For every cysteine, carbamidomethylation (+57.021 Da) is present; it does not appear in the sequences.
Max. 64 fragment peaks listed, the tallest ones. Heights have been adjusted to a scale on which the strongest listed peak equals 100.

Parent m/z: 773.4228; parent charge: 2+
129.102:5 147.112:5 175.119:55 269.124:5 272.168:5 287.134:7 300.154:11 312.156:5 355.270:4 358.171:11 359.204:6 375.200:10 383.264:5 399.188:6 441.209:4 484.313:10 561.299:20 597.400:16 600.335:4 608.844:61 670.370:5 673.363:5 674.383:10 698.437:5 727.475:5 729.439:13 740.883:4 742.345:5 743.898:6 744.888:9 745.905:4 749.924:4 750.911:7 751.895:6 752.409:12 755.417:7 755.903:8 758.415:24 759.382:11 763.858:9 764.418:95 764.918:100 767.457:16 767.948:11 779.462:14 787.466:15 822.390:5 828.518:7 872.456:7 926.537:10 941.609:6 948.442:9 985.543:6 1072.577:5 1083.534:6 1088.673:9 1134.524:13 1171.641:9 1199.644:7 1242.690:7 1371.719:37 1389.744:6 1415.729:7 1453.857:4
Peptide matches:
1. ISESWRLLSVAER	99%
Elemental formula: C68H112N20O21; Theoretical neutral mass: 1544.8311 Da; Precursor mass error: -0.0 ppm; Explained intensity: 64%; Observed mass: 1544.831 Da; Residues whose order the peaks leave open: I1-S2, S4-R6
Peaks accounted for: 175.119 (y1), 287.134 (y2-NH3), 300.154 (int VAE), 312.156 (b3-H2O), 358.171 (y3-NH3), 375.200 (y3), 399.188 (b4-H2O), 561.299 (y5), 600.335 (y10-NH3²⁺), 608.844 (y10²⁺), 673.363 (y11²⁺), 674.383 (y6), 742.345 (b6-NH3), 759.382 (b6), 764.418 (precursor-H2O²⁺), 764.918 (precursor-NH3²⁺), 787.466 (y7), 872.456 (b7), 926.537 (y8-NH3), 985.543 (b8), 1072.577 (b9), 1171.641 (b10), 1199.644 (y10-NH3), 1242.690 (b11), 1371.719 (b12), 1415.729 (y12-NH3)

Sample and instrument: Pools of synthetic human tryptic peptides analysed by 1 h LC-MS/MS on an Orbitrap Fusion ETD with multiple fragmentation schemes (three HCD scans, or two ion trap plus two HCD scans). Sample details: run type: standard. Ions fragmented via HCD. These are synthetic peptides, not a digest.